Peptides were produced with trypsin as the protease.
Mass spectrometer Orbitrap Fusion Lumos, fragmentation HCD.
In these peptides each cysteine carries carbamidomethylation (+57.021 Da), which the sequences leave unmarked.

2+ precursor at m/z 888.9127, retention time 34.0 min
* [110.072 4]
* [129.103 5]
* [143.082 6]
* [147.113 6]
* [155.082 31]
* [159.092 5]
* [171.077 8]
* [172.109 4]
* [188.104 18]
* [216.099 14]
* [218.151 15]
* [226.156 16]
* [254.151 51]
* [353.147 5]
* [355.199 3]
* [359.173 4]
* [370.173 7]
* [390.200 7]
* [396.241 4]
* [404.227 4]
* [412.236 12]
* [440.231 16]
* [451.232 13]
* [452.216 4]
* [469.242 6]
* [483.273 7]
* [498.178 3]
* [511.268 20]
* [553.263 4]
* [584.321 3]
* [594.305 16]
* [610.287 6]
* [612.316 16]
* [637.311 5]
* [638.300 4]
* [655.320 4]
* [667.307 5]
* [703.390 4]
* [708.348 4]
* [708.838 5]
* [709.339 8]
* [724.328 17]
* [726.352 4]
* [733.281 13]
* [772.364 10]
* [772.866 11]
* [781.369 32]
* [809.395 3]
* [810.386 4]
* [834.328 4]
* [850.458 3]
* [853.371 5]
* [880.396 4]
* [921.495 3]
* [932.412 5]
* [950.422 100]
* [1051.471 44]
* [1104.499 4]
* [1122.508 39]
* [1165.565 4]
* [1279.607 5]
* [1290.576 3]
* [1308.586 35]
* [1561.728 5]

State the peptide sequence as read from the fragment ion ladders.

The neutral mass of the precursor (m/z 888.9127, 2+) is 1775.811 Da.

From a start of water plus a proton (19.018), the y ions read from the C-terminal end:
y1 147.113: +128.095 = K
y2 218.151: +71.038 = A
y4 390.200: +172.049 = a gap that could be D + G
y5 553.263: +163.063 = Y
y6 610.287: +57.024 = G
y7 667.307: +57.020 = G
y8 724.328: +57.021 = G
y9 853.371: +129.043 = E
y10 950.422: +97.051 = P
y11 1051.471: +101.049 = T
y12 1122.508: +71.037 = A
y13 1308.586: +186.078 = W
y 1561.728: +253.142 = a gap that could be P + R
From the end of the y ladder to the whole peptide (MH+): 215.09 = a gap that could be N + T, or Q + S

b ladder (N-terminus first), start = proton (1.007):
b2 216.099: +215.092 = a gap that could be N + T, or Q + S
b4 370.173: +154.074 = a gap that could be G + P
b5 469.242: +99.069 = V
b6 655.320: +186.078 = W
b7 726.352: +71.032 = A

Putting the steps together: [gap 215.092][gap 154.074]VWATPEGGGY[gap 172.049]AK. This is not a full sequence.

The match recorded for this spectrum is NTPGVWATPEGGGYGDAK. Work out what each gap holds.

215.092 = NT (calculated 215.091)
154.074 = PG (calculated 154.074)
172.049 = GD (calculated 172.048)
The peptide's calculated mass is 1775.811 Da.

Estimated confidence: 99%
Matched peaks: {"129.10": "y1-18", "147.11": "y1", "155.08": "int PG", "159.09": "imm(W)", "188.10": "a2", "216.10": "b2", "218.15": "y2", "254.15": "int PGV", "353.15": "b4-17", "355.20": "int TPGV", "359.17": "int WAT", "370.17": "b4", "390.20": "y4", "440.23": "int PGVW", "451.23": "b5-18", "452.22": "b5-17", "469.24": "b5", "511.27": "int PGVWA", "553.26": "y5", "610.29": "y6", "612.32": "int PGVWAT", "637.31": "b6-18", "638.30": "b6-17", "655.32": "b6", "667.31": "y7", "708.35": "b7-18", "709.34": "b7-17", "724.33": "y8", "726.35": "b7", "772.36": "y16-18(2+)", "772.87": "y16-18(2+) M+1", "781.37": "y16(2+)", "809.40": "b8-18", "810.39": "b8-17", "853.37": "y9", "880.40": "p-17(2+)", "932.41": "y10-18", "950.42": "y10", "1051.47": "y11", "1104.50": "y12-18", "1122.51": "y12", "1290.58": "y13-18", "1308.59": "y13", "1561.73": "y16"}